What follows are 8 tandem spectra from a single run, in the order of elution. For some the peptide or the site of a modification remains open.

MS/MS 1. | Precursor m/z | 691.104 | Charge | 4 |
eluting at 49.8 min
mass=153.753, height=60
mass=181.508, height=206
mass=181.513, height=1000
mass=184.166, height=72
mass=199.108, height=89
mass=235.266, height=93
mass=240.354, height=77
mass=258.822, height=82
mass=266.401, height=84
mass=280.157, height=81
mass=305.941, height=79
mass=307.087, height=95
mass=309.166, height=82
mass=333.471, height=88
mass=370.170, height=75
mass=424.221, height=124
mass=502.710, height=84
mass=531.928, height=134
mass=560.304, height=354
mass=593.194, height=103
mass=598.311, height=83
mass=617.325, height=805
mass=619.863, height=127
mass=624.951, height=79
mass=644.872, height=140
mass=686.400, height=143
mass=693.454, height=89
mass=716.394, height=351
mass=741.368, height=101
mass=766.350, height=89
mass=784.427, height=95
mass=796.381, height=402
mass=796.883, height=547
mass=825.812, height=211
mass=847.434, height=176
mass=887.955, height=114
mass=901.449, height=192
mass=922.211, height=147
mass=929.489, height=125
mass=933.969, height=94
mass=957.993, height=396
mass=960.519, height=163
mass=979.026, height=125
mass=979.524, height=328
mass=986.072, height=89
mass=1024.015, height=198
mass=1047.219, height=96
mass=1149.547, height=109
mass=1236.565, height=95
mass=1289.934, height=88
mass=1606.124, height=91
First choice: YTFLM(+15.99)DLALQHNQPLLMVGPTGTGK
Match confidence: high
Could also be: -
Monoisotopic mass: 2760.3979 Da | Bond coverage: 6 of 24 | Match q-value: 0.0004 | Order taken from the database: Y1-Q13, P14-L15, P20-K25
Peak annotations: 309.166 is y7++, 424.221 is y9++, 560.304 is y6, 617.325 is y7, 716.394 is y8, 796.381 is b13++, 796.883 is b13++ M+1, 847.434 is y9, 901.449 is b15++, 957.993 is b16++, 960.519 is y10, 979.524 is y19-NH3++

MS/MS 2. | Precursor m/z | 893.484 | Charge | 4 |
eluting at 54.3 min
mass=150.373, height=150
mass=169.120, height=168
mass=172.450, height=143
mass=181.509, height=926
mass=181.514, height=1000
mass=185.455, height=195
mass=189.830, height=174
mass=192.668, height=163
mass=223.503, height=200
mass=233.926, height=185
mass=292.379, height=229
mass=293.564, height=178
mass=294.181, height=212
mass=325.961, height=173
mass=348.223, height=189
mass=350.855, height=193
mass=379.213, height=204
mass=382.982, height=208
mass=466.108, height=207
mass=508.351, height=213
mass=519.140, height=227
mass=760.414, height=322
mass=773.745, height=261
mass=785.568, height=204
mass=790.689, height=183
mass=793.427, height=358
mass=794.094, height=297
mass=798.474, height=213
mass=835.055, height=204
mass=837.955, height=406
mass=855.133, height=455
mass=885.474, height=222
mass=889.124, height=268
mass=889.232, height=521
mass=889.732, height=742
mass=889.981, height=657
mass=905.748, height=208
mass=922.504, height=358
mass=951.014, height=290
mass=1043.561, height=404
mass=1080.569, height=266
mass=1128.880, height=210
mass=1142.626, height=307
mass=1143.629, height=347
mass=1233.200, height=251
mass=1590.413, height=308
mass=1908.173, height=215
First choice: VMTERLEALVQQKFPNLAAHTLASPVLFGDFK
Match confidence: low
Could also be: -
Peak annotations: 294.181 is y2, 793.427 is b21+++, 889.232 is precursor-NH3++++, 922.504 is y8, 1043.561 is b9, 1080.569 is y10, 1142.626 is b10, 1143.629 is b10 M+1

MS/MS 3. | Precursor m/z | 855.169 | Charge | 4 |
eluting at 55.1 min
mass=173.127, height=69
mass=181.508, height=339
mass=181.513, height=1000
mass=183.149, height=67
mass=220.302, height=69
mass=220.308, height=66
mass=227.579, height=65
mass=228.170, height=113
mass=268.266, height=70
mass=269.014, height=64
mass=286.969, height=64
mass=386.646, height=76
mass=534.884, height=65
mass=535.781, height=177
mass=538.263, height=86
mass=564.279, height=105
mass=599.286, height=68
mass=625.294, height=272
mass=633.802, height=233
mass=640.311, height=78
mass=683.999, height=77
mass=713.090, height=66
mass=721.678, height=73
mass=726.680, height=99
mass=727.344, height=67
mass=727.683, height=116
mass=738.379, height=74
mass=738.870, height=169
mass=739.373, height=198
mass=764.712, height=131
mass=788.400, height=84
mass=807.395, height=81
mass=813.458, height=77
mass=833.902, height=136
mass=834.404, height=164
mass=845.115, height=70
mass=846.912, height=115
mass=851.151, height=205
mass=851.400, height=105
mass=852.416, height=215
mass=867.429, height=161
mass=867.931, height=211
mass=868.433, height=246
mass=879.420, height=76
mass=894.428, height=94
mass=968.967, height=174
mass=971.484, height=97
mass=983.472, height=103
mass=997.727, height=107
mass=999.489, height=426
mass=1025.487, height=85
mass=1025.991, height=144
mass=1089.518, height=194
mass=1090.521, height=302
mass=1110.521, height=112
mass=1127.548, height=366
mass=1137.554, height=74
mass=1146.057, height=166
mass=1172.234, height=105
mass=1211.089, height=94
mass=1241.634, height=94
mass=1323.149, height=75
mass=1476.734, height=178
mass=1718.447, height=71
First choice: VKPFIC(+57.02)TMPM(+15.99)RLDSGWNQIQFNLSDFTR
Match confidence: low
Could also be: VKPFIC(+57.02)TM(+15.99)PMRLDSGWNQIQFNLSDFTR - low
Positional isomers that this scan does not fully resolve.
Peak annotations (best match): 228.170 is b2, 538.263 is y4, 564.279 is y9++, 625.294 is y5, 683.999 is b17+++, 726.680 is b18+++, 738.379 is y6, 834.404 is y7-H2O, 846.912 is b14++, 852.416 is y7, 999.489 is y8, 1025.487 is b17++, 1025.991 is b17++ M+1, 1089.518 is b18++, 1090.521 is y18-NH3++, 1110.521 is y9-NH3, 1127.548 is y9, 1137.554 is b19-NH3++, 1146.057 is b19++

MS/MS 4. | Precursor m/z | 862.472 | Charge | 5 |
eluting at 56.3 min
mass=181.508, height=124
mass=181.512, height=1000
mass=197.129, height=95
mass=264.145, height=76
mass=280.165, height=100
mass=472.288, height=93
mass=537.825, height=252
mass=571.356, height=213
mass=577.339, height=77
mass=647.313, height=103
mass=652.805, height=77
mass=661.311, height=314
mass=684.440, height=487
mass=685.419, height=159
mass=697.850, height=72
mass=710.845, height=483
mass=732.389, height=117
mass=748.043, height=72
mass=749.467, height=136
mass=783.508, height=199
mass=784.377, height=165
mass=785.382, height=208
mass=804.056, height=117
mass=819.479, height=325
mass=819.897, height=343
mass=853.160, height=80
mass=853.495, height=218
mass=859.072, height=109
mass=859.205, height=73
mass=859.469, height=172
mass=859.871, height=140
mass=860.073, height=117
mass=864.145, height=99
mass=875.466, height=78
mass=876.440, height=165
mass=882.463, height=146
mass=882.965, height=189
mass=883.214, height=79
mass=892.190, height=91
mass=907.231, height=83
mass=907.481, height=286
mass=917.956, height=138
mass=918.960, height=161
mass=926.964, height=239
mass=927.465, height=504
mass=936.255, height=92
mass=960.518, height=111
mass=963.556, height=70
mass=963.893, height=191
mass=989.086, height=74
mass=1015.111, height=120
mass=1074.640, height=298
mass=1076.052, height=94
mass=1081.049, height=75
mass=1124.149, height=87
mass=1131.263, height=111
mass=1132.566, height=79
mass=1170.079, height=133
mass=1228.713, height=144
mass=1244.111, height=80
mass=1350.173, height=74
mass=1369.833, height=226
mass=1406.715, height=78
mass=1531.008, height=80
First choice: YMFGPHPIPGSHVFALTPLSMGFVNLKPVVPGHVLVSPLR
Match confidence: high
Could also be: -
Monoisotopic mass: 4307.3268 Da | Bond coverage: 13 of 39 | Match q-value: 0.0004 | Order taken from the database: Y1-H12, P18-L26, P28-V30, P31-H33, S37-R40
Peak annotations: 197.129 is int(PV), 472.288 is y4, 537.825 is y10++, 571.356 is y5, 661.311 is b12++, 684.440 is y6, 685.419 is y13++, 710.845 is b13++, 749.467 is y14++, 783.508 is y7, 784.377 is b14++, 819.479 is y23+++, 819.897 is b15++, 853.160 is y24+++, 853.495 is y24+++ M+1, 859.072 is precursor-NH3^5, 876.440 is b16++, 917.956 is b17-H2O++, 926.964 is b17++, 927.465 is b17++ M+1, 963.556 is y27+++, 963.893 is y27+++ M+1, 1074.640 is y10, 1228.713 is y23++, 1369.833 is y13

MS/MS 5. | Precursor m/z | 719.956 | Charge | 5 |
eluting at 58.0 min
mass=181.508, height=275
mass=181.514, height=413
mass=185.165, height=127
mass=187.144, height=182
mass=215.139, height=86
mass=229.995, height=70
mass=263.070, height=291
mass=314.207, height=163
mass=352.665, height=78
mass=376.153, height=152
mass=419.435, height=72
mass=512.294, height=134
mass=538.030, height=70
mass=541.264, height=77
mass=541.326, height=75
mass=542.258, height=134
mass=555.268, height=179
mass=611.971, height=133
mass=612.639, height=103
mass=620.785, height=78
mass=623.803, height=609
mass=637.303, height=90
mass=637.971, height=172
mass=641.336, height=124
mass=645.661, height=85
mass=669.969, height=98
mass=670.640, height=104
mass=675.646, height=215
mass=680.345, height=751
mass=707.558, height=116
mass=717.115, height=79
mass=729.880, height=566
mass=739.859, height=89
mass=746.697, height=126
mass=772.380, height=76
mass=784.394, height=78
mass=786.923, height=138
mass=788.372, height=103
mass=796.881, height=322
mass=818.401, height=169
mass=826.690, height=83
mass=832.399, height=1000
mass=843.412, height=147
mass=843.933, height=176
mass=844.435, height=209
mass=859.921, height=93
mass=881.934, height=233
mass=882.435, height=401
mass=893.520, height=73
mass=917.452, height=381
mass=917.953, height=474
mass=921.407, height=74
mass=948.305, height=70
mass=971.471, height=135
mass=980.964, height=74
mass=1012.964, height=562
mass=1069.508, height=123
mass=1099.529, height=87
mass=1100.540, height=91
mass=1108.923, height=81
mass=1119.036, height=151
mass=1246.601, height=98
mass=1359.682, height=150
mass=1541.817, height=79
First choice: TLEDKLREYNESNAVM(+15.99)DLVLFQQAMEHVTR
Match confidence: very high
Could also be: -
Monoisotopic mass: 3594.7447 Da | Bond coverage: 16 of 29 | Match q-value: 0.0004 | Order taken from the database: T1-L2, E3-S12, H27-R30
Peak annotations: 187.144 is a2, 215.139 is b2, 263.070 is int(M(+15.99)D), 376.153 is int(M(+15.99)DL), 512.294 is y4, 541.264 is y9-H2O++, 555.268 is b14+++, 611.971 is y15+++, 623.803 is y10++, 637.303 is b16+++, 641.336 is y5, 675.646 is b17+++, 680.345 is y11++, 729.880 is y12++, 739.859 is b12++, 772.380 is y6, 788.372 is b13-NH3++, 796.881 is b13++, 832.399 is b14++, 843.412 is y7, 843.933 is y14++, 844.435 is y14++ M+1, 881.934 is b15++, 882.435 is b15++ M+1, 917.452 is y15++, 917.953 is y15++ M+1, 971.471 is y8, 1012.964 is b17++, 1069.508 is b18++, 1099.529 is y9, 1100.540 is y9 M+1, 1119.036 is b19++, 1246.601 is y10, 1359.682 is y11

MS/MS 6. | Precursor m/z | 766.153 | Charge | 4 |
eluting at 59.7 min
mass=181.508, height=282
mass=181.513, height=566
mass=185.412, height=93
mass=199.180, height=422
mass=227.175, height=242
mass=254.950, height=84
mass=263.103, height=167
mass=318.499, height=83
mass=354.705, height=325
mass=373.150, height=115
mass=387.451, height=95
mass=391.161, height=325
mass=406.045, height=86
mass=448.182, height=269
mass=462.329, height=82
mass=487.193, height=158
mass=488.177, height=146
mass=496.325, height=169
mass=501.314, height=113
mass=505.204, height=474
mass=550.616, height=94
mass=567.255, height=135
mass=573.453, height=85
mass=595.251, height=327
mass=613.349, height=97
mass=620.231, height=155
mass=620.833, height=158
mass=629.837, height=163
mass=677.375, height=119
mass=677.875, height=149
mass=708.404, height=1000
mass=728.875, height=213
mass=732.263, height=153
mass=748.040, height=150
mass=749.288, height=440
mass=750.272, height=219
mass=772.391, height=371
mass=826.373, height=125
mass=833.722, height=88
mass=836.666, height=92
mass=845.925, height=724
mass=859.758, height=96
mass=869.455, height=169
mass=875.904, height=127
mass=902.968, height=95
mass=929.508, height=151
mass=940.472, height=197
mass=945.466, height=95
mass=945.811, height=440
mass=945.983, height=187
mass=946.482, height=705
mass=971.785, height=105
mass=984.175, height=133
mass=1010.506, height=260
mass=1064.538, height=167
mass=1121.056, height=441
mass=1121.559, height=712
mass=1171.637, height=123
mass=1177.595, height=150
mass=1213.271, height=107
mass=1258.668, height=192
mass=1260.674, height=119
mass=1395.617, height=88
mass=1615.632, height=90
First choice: LLNDPTKFLESLFSYDKDNIPDHVIK
Match confidence: high
Could also be: -
Monoisotopic mass: 3060.5808 Da | Bond coverage: 12 of 25 | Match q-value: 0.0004 | Order taken from the database: N3-D4, P5-F8, Y15-N19, P21-D22, H23-K26
Peak annotations: 199.180 is a2, 227.175 is b2, 354.705 is y6++, 496.325 is y4, 620.833 is b11-H2O++, 629.837 is b11++, 677.375 is b12-H2O++, 677.875 is b12-H2O++ M+1, 708.404 is y6, 728.875 is y12++, 772.391 is y13++, 845.925 is y14++, 869.455 is y22+++, 929.508 is b8, 945.811 is y24+++, 945.983 is y16++, 1010.506 is y17++, 1121.056 is b19++, 1121.559 is b19++ M+1, 1171.637 is b10, 1177.595 is b20++, 1258.668 is b11

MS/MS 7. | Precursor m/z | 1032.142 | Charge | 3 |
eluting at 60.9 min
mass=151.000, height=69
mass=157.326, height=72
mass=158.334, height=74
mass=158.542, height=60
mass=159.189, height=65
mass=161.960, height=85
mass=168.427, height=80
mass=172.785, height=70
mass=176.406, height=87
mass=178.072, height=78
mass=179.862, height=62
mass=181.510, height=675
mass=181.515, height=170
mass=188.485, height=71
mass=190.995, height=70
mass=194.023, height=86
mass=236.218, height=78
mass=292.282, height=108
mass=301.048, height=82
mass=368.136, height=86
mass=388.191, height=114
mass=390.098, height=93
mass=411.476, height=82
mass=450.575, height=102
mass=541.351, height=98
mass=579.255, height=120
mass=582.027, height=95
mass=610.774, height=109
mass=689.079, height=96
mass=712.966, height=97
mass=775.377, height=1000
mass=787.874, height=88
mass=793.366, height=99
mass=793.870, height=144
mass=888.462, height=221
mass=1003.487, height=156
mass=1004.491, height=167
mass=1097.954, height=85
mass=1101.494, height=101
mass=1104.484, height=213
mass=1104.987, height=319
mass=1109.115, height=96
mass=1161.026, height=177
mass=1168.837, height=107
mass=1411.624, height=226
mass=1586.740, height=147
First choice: LDAAC(+57.02)NEIHDLYGLVDEYDIPVSAMDR
Match confidence: low
Could also be: -
Peak annotations: 388.191 is y7++, 579.255 is y5, 775.377 is y7, 793.366 is b14++, 793.870 is b14++ M+1, 888.462 is y8, 1003.487 is y9, 1004.491 is y9 M+1

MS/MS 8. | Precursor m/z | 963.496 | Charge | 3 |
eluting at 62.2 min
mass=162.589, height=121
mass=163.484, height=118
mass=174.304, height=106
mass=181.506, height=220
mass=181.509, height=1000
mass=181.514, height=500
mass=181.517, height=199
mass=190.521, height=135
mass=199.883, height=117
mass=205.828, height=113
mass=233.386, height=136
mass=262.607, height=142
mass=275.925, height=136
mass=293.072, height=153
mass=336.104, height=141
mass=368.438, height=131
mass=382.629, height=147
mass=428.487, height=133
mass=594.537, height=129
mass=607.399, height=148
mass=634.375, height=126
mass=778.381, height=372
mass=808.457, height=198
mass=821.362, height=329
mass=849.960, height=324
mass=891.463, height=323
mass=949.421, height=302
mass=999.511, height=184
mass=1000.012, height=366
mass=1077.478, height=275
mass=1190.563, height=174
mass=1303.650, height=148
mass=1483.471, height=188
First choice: IVAEMYALPVQAGEILIQQGDSGDAATK
Match confidence: high
Could also be: -
Monoisotopic mass: 2887.4637 Da | Bond coverage: 7 of 27 | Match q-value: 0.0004 | Order taken from the database: I1-A7, P9-I15, G20-K28
Peak annotations: 778.381 is b7, 821.362 is y9, 891.463 is b8, 949.421 is y10, 999.511 is y20++, 1000.012 is y20++ M+1, 1077.478 is y11, 1190.563 is y12, 1303.650 is y13

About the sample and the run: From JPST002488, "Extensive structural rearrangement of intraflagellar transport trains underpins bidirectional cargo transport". The biological material was derived from Chlamydomonas reinhardtii. The sample: strain: CC-4422 (dhc1b-3, mt+); genotype: dhc1b-3 temperature-sensitive dynein-2 heavy chain mutant; material: cilia; treatment: 34 °C for 10 hours, in situ DSSO cross-linking; medium: Tris-acetate-phosphate (TAP); extract: DSSO cross-linked peptides, size exclusion chromatography fraction; fraction: SEC A4. Digestion: trypsin. These spectra were measured on Orbitrap Eclipse.